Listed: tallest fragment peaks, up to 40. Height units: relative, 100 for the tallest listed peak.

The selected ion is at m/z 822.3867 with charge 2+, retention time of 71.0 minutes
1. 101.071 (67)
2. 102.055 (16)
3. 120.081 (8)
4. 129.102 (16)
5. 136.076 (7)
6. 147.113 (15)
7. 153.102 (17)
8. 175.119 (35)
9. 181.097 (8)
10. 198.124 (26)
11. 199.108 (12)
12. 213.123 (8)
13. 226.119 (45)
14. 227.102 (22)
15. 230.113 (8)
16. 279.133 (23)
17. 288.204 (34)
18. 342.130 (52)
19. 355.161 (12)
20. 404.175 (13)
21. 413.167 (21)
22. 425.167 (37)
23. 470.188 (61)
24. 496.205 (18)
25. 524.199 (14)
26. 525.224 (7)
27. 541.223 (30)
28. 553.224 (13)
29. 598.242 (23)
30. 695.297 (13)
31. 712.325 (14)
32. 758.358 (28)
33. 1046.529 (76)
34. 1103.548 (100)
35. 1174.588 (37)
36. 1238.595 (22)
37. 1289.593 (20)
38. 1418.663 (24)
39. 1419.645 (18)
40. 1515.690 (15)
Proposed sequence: (cam)-APEDAGPQPGSYEIR (85%)
Chemical formula: C70H106N20O26
Precursor error: +0.1 ppm
Matched intensity: 75%
Cleavages seen: 9 of 14
From protein: Heme-binding protein 2 (HEBP2, Q9Y5Z4)
Protein positions: 27-41
Protein's organism: Homo sapiens
Neutral mass: 1642.759 Da
Order taken from the database: Q8-E13
Peak assignments: [(101.071, "a1"), (102.055, "imm E"), (136.076, "imm Y"), (175.119, "y1"), (198.124, "a2"), (199.108, "int(PE-CO)"), (226.119, "b2"), (227.102, "int(PE)"), (288.204, "y2"), (342.130, "int(PED)"), (355.161, "b3"), (413.167, "int(PEDA)"), (470.188, "b4"), (541.223, "b5"), (598.242, "b6"), (695.297, "b7"), (758.358, "y14++"), (1046.529, "y9"), (1103.548, "y10"), (1174.588, "y11"), (1289.593, "y12"), (1418.663, "y13"), (1515.690, "y14")]

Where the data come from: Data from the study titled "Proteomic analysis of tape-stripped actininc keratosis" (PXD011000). The biological source of the sample is Homo sapiens. The sample: material: skin stratum corneum (tape strip); clinical group: actinic keratosis lesion. The peptides result from digestion with trypsin. The instrument was Q Exactive, and the fragmentation method was HCD.